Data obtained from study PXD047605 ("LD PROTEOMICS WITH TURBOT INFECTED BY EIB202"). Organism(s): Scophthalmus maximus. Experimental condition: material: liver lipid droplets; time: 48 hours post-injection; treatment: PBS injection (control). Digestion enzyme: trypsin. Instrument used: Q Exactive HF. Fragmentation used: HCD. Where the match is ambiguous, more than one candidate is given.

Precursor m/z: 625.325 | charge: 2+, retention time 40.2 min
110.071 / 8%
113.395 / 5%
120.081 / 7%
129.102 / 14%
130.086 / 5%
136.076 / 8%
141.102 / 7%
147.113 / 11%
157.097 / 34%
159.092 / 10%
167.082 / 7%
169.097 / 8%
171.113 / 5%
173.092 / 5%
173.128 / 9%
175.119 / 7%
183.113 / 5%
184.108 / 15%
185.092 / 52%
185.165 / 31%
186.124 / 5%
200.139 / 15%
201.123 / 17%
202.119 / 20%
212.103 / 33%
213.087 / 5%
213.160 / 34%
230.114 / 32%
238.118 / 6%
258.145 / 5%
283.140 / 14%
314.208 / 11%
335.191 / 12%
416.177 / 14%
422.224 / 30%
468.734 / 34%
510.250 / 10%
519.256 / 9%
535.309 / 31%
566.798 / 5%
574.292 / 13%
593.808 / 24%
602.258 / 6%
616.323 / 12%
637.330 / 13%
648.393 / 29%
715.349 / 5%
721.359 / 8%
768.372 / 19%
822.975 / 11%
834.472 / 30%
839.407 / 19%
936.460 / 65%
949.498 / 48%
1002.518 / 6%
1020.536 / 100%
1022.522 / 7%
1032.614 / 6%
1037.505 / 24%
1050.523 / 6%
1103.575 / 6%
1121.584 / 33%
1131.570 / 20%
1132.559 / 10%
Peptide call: [Carbamidomethyl]-ATADWLLSSTK, probability 0.80 or none of these, probability 0.20
Neutral mass: 1248.635 Da
Annotated peaks: 129.10 [y1-H2O], 130.09 [y1-NH3], 147.11 [y1], 159.09 [Imm-W], 173.09 [internal TA], 173.13 [internal LS-CO], 183.11 [internal LS-H2O], 201.12 [internal LS], 202.12 [a2], 212.10 [b2-H2O], 230.11 [b2], 283.14 [b3-H2O], 314.21 [internal LLS], 335.19 [y3], 416.18 [b4], 422.22 [y4], 535.31 [y5], 602.26 [b5], 616.32 [p-H2O^2+], 648.39 [y6], 834.47 [y7], 949.50 [y8], 1002.52 [y9-H2O], 1020.54 [y9], 1103.58 [y10-H2O], 1121.58 [y10]